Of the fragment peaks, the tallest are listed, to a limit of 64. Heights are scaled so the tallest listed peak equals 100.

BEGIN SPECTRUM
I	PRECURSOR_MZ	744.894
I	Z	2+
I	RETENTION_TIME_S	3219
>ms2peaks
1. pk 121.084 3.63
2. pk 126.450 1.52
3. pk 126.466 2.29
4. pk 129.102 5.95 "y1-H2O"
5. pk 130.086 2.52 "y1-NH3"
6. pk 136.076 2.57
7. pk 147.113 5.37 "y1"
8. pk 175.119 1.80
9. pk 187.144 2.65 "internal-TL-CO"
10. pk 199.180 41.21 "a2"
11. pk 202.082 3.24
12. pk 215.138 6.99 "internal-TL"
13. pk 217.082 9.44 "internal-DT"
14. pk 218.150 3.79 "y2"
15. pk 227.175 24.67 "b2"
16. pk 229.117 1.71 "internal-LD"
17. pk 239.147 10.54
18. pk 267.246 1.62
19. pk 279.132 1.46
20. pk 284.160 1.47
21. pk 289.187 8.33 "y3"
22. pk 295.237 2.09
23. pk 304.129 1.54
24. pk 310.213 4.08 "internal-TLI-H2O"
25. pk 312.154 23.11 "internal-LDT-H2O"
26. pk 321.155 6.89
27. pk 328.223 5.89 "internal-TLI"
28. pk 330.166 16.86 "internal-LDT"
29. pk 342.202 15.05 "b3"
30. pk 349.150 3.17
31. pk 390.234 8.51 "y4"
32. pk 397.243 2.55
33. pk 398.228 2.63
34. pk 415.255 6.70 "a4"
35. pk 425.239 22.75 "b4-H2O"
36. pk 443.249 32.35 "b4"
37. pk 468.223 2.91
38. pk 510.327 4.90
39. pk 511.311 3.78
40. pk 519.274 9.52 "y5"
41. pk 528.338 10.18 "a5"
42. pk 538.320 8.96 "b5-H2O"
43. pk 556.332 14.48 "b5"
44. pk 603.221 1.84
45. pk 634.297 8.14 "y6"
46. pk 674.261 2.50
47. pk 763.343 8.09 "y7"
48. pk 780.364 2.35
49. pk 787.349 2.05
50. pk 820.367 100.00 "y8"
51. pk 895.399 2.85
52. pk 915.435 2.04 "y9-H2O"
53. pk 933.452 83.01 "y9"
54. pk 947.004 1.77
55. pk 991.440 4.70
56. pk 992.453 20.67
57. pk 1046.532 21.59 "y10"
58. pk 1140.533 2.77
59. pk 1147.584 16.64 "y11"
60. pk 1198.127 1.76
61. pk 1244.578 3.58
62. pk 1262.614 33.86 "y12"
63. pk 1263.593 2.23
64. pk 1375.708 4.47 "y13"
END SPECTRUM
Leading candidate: ILDTLIGEDETAAK 99%
Modified residues: none | Theoretical neutral mass: 1487.7719 Da | Explained intensity: 84% | Bonds covered: 13 of 13 | Taxon: Sordaria macrospora | Measured neutral mass: 1487.773 Da

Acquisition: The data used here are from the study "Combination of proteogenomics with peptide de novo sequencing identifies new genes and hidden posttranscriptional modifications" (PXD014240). The biological source of the sample is Sordaria macrospora. Experimental condition: strain: R19027 (wild type); genotype: wild type; genome: PRJNA391581; material: mycelium; time: 7 days; medium: BMM liquid medium; method: trypsin digestion, pH 8. Digestion protease: trypsin.